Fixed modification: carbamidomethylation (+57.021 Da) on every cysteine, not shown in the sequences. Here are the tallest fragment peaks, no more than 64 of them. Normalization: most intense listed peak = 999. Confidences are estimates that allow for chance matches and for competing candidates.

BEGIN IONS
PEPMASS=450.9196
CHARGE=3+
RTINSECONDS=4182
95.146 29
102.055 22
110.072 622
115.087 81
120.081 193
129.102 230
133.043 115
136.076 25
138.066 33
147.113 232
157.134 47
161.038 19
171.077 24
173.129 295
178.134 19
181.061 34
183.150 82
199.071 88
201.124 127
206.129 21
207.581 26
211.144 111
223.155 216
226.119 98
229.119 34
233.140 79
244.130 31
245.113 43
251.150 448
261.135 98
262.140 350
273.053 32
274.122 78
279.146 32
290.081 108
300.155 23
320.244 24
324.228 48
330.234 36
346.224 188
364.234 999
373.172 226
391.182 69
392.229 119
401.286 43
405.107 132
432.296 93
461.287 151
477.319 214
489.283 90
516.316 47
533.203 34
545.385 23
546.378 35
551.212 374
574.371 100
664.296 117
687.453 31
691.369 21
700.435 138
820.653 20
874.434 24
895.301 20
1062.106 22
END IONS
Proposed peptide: LLHLPLLCEDK
Chance of being right: 0.95
Mods: only the fixed ones
Chemical formula: C61H103N15O17S
Monoisotopic mass: 1349.7377 Da
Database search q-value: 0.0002
From protein: 13 kDa ribonucleoprotein-associated protein (SNU13, P39990)
Protein positions: 64-74
Organism: Saccharomyces cerevisiae
Precursor neutral mass: 1349.737 Da
Termini: one end was not made by the enzyme
Fragment assignments: 102.055 imm E | 110.072 imm H | 129.102 y1-H2O | 133.043 imm C(cam) | 147.113 y1 | 183.150 int. LP-CO | 211.144 int. LP | 223.155 int. LH-CO | 244.130 y2-H2O | 245.113 y2-NH3 | 251.150 int. LH | 262.140 y2 | 274.122 int. LC | 290.081 int. CE | 324.228 int. LPL | 346.224 b3-H2O | 364.234 b3 | 373.172 y3-H2O | 391.182 y3 | 405.107 int. CED | 461.287 int. LHLP | 477.319 b4 | 533.203 y4-H2O | 546.378 a5 | 551.212 y4 | 574.371 b5 | 664.296 y5 | 687.453 b6 | 874.434 y7

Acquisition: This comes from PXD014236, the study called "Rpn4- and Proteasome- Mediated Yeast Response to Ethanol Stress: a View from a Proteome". The sample analysed here came from Saccharomyces cerevisiae. Recorded for this sample: medium: YPD. Digestion was done with trypsin. The mass spectrometer used for acquisition was Q Exactive HF.